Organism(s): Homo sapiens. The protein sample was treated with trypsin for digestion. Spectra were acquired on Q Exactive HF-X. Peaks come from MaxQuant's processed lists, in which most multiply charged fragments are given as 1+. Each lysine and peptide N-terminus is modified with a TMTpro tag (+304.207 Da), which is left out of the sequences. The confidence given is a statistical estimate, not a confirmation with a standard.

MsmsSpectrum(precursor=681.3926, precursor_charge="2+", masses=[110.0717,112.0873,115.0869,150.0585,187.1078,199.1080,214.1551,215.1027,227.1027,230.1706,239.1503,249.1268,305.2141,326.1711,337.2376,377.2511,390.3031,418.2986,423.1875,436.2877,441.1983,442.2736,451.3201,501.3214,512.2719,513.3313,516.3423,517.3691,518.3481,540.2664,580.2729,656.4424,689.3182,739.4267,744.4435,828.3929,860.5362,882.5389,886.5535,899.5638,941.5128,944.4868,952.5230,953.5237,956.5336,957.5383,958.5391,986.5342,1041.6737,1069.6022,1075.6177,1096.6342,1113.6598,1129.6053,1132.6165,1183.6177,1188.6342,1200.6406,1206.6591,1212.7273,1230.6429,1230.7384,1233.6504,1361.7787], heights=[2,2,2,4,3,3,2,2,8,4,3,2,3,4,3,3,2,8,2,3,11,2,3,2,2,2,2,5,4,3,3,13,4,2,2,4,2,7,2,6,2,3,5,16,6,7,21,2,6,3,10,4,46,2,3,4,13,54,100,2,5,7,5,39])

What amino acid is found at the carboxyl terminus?
M = methionine.

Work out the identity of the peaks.
y(1): 150.0585
y(2): 249.1268
y(6): 689.3182
y(8): 944.4868
b(1): 418.2986
b(2): 517.3691
b(5): 899.5638
b(7): 1113.6598
b(8): 1212.7273
y(7)-NH3: 828.3929
b(3)-NH3: 656.4424
b(4)-NH3^2: 377.2511
b(5)-NH3: 882.5389
b(7)-NH3: 1096.6342
a(1): 390.3031
prec: 1361.7787
PEV internal: 326.1711
PEVD internal: 441.1983
PEVDV internal: 540.2664
immonium R-NH3: 112.0873
whole tag: 305.2141

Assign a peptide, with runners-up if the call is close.
LVRPEVDVM
Certainty: very strong, 99%

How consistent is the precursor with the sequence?
Theoretical m/z = 681.3927, thus error = -0.2 ppm.